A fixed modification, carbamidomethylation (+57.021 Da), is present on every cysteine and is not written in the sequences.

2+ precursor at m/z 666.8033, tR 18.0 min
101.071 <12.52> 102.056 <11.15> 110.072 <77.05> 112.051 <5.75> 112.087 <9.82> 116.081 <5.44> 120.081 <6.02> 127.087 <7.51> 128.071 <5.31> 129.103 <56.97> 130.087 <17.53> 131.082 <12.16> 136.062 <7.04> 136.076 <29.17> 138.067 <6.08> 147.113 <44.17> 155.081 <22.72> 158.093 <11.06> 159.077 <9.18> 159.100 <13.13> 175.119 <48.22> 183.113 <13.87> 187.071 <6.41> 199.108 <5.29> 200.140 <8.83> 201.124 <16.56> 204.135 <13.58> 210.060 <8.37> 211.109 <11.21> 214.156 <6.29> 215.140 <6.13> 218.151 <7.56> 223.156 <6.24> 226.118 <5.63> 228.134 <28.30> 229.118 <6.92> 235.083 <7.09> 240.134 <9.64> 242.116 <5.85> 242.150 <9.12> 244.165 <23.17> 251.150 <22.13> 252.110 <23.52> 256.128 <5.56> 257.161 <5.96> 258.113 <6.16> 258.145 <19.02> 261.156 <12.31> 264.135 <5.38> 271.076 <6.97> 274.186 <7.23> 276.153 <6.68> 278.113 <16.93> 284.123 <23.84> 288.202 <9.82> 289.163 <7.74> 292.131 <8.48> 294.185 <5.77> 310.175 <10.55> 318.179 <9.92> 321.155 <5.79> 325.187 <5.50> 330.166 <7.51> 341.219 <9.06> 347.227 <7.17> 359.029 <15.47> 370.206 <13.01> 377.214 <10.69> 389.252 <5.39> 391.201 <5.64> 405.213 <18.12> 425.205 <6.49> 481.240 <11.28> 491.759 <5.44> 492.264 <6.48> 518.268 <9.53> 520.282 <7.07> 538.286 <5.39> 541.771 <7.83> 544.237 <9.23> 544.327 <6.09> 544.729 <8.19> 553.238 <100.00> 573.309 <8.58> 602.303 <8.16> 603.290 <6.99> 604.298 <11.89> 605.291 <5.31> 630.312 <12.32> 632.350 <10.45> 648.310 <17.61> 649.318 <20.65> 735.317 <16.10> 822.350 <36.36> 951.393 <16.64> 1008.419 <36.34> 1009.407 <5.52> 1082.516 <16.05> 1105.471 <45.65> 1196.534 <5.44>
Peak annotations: 101.071 (imm. Q), 102.056 (imm. E), 112.087 (imm. R-NH3), 158.093 (y1-NH3), 175.119 (y1), 200.140 (a2), 211.109 (b2-NH3), 228.134 (b2), 284.123 (int. PGE), 289.163 (y2), 325.187 (b3), 518.268 (y4), 544.237 (y10-H2O²⁺), 544.729 (y10-NH3²⁺), 553.238 (y10²⁺), 735.317 (y6), 822.350 (y7), 951.393 (y8), 1008.419 (y9), 1105.471 (y10)
Putative peptide: INPGESGCTQNR (very high)
Mods: only the fixed ones | Elemental formula: C51H85N19O21S | Calculated monoisotopic mass: 1331.5888 Da | Precursor error: +2.4 ppm | Cleavages seen: 8 of 11 | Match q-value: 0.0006 | Source protein: BPTI/Kunitz inhibitor domain-containing protein (CELE_K10D3.4, Q21418) | Position in protein: 61-72 | Protein's organism: Caenorhabditis elegans | Neutral mass: 1331.592 Da | Order not fixed by the main ion series: I1-N2, G7-C8, T9-Q10

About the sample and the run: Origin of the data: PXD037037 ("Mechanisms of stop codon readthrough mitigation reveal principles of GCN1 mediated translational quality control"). The study's record names Caenorhabditis elegans and Homo sapiens. Worm lysates were used for GFP-Trap or UV-crosslinked biotinylated-probe mRNA pull-down. Bound proteins were digested on-bead with the iST kit (trypsin) and measured label-free on a Q Exactive HF. Proteins were digested with trypsin. Tandem mass spectra were obtained on Q Exactive HF by means of HCD fragmentation.